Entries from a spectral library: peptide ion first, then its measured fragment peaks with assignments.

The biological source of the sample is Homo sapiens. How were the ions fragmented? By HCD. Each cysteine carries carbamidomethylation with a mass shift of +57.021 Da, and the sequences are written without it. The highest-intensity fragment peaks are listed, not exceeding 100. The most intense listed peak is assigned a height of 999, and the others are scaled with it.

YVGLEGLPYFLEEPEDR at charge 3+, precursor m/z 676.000
pic 115.087 / 23
pic 116.070 / 223
pic 120.072 / 37
pic 120.081 / 999 <imm. F>
pic 129.102 / 47
pic 130.064 / 28
pic 136.075 / 524 <imm. Y>
pic 143.117 / 23 <internal GL-CO>
pic 147.112 / 24
pic 155.081 / 28
pic 159.091 / 58
pic 171.113 / 32 <internal GL>
pic 175.119 / 303 <y1+>
pic 183.148 / 373 <internal LP-CO>
pic 194.057 / 22
pic 199.107 / 23 <internal EP-CO>
pic 200.103 / 29
pic 211.143 / 289 <internal LP>
pic 215.139 / 95 <internal LE-CO>
pic 225.594 / 52
pic 226.118 / 42
pic 227.102 / 54 <internal EP>
pic 233.126 / 180 <internal PY-CO>
pic 233.164 / 117 <internal FL-CO>
pic 235.143 / 297 <a2+>
pic 241.081 / 21
pic 243.133 / 120 <internal LE>
pic 244.129 / 24
pic 258.623 / 154 <y4++>
pic 261.123 / 119 <internal PY>
pic 261.158 / 58 <internal FL>
pic 263.139 / 120 <b2+>
pic 268.168 / 26
pic 283.140 / 32
pic 290.145 / 182 <y2+>
pic 300.155 / 21 <internal GLE>
pic 320.159 / 38 <b3+>
pic 340.184 / 143
pic 368.217 / 26
pic 368.857 / 22
pic 380.198 / 27
pic 395.695 / 34
pic 397.171 / 58
pic 408.191 / 106 <internal PYF>
pic 411.224 / 41
pic 419.184 / 30 <y3+>
pic 442.264 / 31
pic 470.259 / 28
pic 499.214 / 44 <y4-NH3+>
pic 516.239 / 701 <y4+>
pic 553.787 / 49
pic 562.296 / 24
pic 565.202 / 28
pic 618.322 / 33
pic 619.309 / 54 <b6+>
pic 645.281 / 323 <y5+>
pic 687.362 / 32
pic 704.402 / 39
pic 714.373 / 28 <b7-H2O+>
pic 732.389 / 121 <b7+>
pic 741.817 / 25
pic 753.398 / 183
pic 756.313 / 101 <y6-H2O+>
pic 774.323 / 471 <y6+>
pic 810.363 / 34
pic 824.411 / 28
pic 841.489 / 143
pic 845.302 / 27
pic 887.406 / 278 <y7+>
pic 939.477 / 36
pic 964.504 / 45 <a9+>
pic 991.717 / 29
pic 992.511 / 117 <b9+>
pic 1010.518 / 57
pic 1024.483 / 50
pic 1034.486 / 164 <y8+>
pic 1106.567 / 120
pic 1107.597 / 31
pic 1139.559 / 180 <b10+>
pic 1234.633 / 42 <b11-H2O+>
pic 1294.593 / 106 <y10+>
Conf.: 99%